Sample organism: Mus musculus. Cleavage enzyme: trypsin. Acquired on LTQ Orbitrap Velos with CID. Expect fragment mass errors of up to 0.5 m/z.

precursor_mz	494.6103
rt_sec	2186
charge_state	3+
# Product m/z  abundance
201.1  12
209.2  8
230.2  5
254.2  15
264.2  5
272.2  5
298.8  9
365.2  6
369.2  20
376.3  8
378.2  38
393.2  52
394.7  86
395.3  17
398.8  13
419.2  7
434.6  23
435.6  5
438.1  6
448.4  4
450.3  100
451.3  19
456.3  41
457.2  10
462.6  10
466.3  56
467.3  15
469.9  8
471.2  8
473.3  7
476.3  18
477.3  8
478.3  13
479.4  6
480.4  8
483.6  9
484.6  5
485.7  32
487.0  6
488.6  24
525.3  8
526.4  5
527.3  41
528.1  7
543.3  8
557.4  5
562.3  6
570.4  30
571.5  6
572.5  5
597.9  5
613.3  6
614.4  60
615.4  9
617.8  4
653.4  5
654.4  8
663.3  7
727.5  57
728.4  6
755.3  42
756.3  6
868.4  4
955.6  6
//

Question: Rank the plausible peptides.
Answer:
  [TMT6plex]-LVTALC[Nethylmaleimide]ASGHR 99%

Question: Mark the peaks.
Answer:
y5++: 264.2
y3+: 369.2
y6++: 378.2
y7++: 434.6
y4+: 456.3
y4+ iso1: 457.2
b6++: 478.3
precursor-H2O+++: 488.6
b3-H2O+: 525.3
y5+: 527.3
y5+ iso1: 528.1
b3+: 543.3
b8++: 557.4
y10++: 570.4
b4+: 614.4
b4+ iso1: 615.4
b10++: 654.4
b5+: 727.5
b5+ iso1: 728.4
y6+: 755.3
y6+ iso1: 756.3
y7+: 868.4
b6+: 955.6

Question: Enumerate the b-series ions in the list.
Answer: b3, b4, b5, b6, b8 and b10.